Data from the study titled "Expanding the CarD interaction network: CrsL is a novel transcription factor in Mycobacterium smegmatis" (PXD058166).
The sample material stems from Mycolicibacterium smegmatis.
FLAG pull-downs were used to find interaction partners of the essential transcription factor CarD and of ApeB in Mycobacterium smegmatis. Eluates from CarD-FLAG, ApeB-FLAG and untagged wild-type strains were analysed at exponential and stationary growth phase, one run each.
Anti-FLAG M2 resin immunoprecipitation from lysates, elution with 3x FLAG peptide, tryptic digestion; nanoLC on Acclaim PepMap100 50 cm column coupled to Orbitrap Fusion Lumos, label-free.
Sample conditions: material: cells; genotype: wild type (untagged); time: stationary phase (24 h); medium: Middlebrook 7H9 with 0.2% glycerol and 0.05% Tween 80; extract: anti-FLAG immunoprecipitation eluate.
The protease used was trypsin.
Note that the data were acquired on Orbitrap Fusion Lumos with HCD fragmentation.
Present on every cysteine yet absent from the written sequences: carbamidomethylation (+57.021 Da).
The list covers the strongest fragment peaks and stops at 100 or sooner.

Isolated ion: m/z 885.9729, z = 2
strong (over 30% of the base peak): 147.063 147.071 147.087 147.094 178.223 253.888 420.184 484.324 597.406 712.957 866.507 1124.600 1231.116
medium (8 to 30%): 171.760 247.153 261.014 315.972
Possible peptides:
1. SFVAELGSNPGDLPIVR - 90%
Calculated mass: 1769.9312 Da; Mass error: +0.0 ppm; Neutral mass: 1769.931 Da; Residues the ladder does not order: S1-L6, G7-N9, P10-D12, P14-R17
Annotation: 484.324 is y4, 597.406 is y5, 866.507 is y8, 1124.600 is y11